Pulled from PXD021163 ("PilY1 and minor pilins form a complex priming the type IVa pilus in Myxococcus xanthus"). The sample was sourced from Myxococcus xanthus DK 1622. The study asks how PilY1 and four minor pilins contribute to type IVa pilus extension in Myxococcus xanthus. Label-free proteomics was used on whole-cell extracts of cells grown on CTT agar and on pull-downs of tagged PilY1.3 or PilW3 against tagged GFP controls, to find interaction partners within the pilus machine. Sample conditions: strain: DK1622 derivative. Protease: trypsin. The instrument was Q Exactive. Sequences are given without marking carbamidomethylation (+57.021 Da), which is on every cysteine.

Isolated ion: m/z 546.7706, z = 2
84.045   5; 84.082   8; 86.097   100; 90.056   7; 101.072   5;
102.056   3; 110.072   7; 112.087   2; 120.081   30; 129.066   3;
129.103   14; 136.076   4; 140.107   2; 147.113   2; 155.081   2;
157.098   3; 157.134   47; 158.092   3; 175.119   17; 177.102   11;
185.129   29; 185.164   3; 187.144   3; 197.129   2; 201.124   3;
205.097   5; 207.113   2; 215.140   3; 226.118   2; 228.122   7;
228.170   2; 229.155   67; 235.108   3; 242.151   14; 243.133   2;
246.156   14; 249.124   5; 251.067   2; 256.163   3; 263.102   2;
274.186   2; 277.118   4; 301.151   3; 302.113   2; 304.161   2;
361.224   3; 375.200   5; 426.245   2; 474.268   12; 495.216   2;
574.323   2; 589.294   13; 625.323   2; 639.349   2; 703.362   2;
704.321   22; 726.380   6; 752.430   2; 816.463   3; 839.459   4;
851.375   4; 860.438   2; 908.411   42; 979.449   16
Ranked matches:
1) LAGFDDVEAR (prob. 99%)
PTMs: none | Chemical formula: C47H73N13O17 | Mass error: +1.7 ppm | Share of listed intensity explained: 67% | Source protein: Peptidase, M13 (Neprilysin) family (MXAN_3440, Q1D6T6) | Location: 250-259 | Species: Myxococcus xanthus | Order taken from the database: none
Assigned peaks: {"imm. E-18": 84.045, "imm. L/I": 86.097, "AG-28 internal": 101.072, "imm. E": 102.056, "imm. R-17": 112.087, "imm. F": 120.081, "AG internal": 129.066, "a2": 157.134, "y1-17": 158.092, "y1": 175.119, "GF-28 internal": 177.102, "b2": 185.129, "GF internal": 205.097, "FD-28 internal": 235.108, "b3": 242.151, "y2": 246.156, "FD internal": 263.102, "y3": 375.200, "y4": 474.268, "y5": 589.294, "y6": 704.321, "y8": 908.411, "y9": 979.449}